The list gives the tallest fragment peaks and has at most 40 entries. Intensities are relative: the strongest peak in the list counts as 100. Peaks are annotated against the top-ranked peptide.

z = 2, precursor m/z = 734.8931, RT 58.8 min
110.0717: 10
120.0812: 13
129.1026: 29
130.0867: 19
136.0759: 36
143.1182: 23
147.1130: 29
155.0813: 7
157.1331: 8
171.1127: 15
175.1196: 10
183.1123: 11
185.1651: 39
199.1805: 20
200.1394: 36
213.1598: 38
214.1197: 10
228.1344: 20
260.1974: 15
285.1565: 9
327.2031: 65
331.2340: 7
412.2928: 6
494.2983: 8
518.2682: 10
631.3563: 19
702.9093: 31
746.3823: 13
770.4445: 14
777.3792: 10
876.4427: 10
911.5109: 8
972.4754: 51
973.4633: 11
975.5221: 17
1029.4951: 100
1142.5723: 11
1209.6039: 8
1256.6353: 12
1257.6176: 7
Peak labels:
mz,ion
175.1196,y(1) +R
518.2682,y(5)
631.3563,y(6) +L
746.3823,y(7) +D
972.4754,y(9) +PE
1029.4951,y(10) +G
1142.5723,y(11) +I
1256.6353,y(12) +N
213.1598,b(2) +LV
327.2031,b(3) +N
185.1651,a(2)
143.1182,int(IG-CO)
155.0813,int(GP)
171.1127,int(IG)
200.1394,int(NI-CO)
214.1197,int(VN)
228.1344,int(NI)
285.1565,int(NIG)
Sequence: LVNIGPEDLTAGNR (0.99)
Chemical formula: C62H105N19O22
Error: +2.4 ppm
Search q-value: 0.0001
Protein: Calponin-homology (CH) domain-containing protein (PANT1444_LOCUS19098, A0A7S0NE91)
Location: 100-113
Protein's organism: Phaeocystis antarctica
Precursor neutral mass: 1467.772 Da

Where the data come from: The biological material was derived from Phaeocystis antarctica. Protein cleavage by trypsin. Instrument = Q Exactive.